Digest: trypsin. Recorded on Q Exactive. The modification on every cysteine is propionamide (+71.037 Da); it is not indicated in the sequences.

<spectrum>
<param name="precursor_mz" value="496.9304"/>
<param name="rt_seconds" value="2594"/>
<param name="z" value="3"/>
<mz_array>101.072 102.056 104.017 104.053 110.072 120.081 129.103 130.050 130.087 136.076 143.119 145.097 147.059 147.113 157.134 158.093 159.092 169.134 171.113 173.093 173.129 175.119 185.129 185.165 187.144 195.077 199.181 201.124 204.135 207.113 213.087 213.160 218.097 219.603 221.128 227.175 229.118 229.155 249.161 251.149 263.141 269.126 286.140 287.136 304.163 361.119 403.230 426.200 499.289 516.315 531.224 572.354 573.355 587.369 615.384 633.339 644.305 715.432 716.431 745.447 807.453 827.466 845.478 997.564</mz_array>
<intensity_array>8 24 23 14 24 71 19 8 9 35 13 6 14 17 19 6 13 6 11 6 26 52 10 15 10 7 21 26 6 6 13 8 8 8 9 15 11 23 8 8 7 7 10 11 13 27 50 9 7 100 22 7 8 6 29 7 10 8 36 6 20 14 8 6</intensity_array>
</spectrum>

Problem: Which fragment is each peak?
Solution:
y1	175.12
y2	304.16
y3	403.23
y4	516.32
y5	615.38
y6	716.43
y7	845.48
b3	361.12
b5	531.22
b6	644.31
y1-NH3	158.09
y2-NH3	287.14
y4-NH3	499.29
y7-H2O	827.47
y9-H2O	997.56
a1	147.06
a2	218.10
internal DLG	286.14
E immonium	102.06

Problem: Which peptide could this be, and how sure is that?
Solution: CADLGLETVLVER
Probability correct: 0.99

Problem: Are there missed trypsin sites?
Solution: None present.

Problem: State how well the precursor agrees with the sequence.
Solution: The calculated m/z equals 496.9291; accordingly, the error equals +2.7 ppm.